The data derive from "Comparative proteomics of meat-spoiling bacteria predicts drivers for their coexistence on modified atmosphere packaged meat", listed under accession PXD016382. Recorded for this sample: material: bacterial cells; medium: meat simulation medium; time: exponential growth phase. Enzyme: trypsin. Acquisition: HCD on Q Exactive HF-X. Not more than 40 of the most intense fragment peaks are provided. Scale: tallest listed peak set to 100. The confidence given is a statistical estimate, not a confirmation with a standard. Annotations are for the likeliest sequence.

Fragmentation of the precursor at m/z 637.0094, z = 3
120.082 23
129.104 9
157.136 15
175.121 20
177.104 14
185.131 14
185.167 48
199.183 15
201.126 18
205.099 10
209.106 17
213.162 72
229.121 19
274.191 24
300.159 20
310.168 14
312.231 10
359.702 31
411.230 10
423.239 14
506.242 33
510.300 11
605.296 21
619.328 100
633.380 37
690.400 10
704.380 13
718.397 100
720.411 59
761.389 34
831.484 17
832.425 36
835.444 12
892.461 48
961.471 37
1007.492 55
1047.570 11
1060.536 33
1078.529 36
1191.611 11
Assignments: 175.121: y1 +R; 423.239: y3 +FT; 633.380: y5 +PI; 720.411: y6 +S; 835.444: y7 +D; 892.461: y8 +G; 1007.492: y9 +N(deam); 1078.529: y10 +A; 1191.611: y11 +L; 209.106: b2 +HA; 506.242: b5 +PEA; 619.328: b6 +I; 310.168: b6^2+; 718.397: b7 +V; 359.702: b7^2+; 831.484: b8 +L; 690.400: a7; 157.136: AI-CO internal; 185.131: AI internal; 185.167: IV-CO internal; 213.162: IV internal; 300.159: LAN(deam) internal; 411.230: PEAI internal; 510.300: PEAIV internal; 120.082: F immonium
Sequences that fit: {"HAPEAIVLAN(deam)GDSPIFTR": 0.99}
Theoretical neutral mass: 1907.9741 Da | Backbone bonds with an ion: 12 of 17 | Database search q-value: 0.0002 | Order not fixed by the main ion series: H1-A2, P3-A5, P14-I15, F16-T17